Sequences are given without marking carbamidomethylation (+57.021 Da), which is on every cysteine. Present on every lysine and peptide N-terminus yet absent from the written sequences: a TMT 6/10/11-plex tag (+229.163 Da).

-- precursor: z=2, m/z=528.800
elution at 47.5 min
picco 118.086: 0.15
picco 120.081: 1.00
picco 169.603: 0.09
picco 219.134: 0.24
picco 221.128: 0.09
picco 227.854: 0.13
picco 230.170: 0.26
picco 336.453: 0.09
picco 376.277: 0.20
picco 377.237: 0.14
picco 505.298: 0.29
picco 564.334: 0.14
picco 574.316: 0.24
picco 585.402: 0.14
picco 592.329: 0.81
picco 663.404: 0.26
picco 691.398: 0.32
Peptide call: FQSVFTV - firm
Share of listed intensity explained: 84%; Backbone bonds with an ion: 6 of 6; Taxon: Homo sapiens; Neutral mass: 1055.585 Da; Peptide ends: one end was not made by the enzyme
Matched peaks: 118.086 -> y1, 219.134 -> y2, 377.237 -> b1, 505.298 -> b2, 592.329 -> b3, 691.398 -> b4, 574.316 -> b3-H2O, 564.334 -> a3, 663.404 -> a4, 120.081 -> Imm-F, 230.170 -> intact tag

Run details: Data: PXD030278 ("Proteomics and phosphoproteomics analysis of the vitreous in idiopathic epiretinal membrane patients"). Sample source (organism): Homo sapiens. The sample: material: vitreous humor. For digestion, trypsin was used. Acquired on Orbitrap Exploris 480 with HCD.